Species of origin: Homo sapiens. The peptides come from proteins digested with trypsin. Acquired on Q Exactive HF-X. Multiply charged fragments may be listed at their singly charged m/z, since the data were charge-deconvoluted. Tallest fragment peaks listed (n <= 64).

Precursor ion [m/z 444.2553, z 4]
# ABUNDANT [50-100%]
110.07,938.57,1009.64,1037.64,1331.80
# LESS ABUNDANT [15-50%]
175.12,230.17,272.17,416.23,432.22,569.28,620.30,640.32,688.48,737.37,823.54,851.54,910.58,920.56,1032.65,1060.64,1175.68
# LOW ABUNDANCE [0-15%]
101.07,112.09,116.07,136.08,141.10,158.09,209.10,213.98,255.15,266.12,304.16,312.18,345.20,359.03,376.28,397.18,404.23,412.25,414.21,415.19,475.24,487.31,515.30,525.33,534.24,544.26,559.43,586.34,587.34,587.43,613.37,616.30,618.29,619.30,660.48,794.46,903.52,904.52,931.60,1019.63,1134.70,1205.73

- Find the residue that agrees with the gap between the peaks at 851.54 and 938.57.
  A residue mass of 87.03, that of serine (S), matches the observed gap of 87.03.

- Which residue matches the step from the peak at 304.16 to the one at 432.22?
  gap=128.06; residue=glutamine (Q); residue mass=128.06

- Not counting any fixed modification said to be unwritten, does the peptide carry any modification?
  Affirmative: a TMT 6/10/11-plex tag on the N-terminus and a TMT 6/10/11-plex tag on K1.

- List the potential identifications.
  [+229.1629]-K[+229.1629]TYSVPAHQER
Conf.: very high

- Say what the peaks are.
  Q immonium (101.07), H immonium (110.07), R-NH3 immonium (112.09), Y immonium (136.08), y1-NH3 (158.09), y1 (175.12), internal-AH (209.10), whole tag (230.17), internal-HQ (266.12), y2 (304.16), y3-H2O (414.21), y3-NH3 (415.19), y3 (432.22), a1 (559.43), y4 (569.28), b1 (587.43), y5 (640.32), a2 (660.48), b2 (688.48), y6 (737.37), a3 (823.54), b3 (851.54), a4 (910.58), b4-H2O (920.56), b4 (938.57), a5 (1009.64), b5-H2O (1019.63), b5 (1037.64), b6 (1134.70), b7 (1205.73)

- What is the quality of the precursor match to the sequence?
  The expected m/z is 444.2558, making the error -1.0 ppm.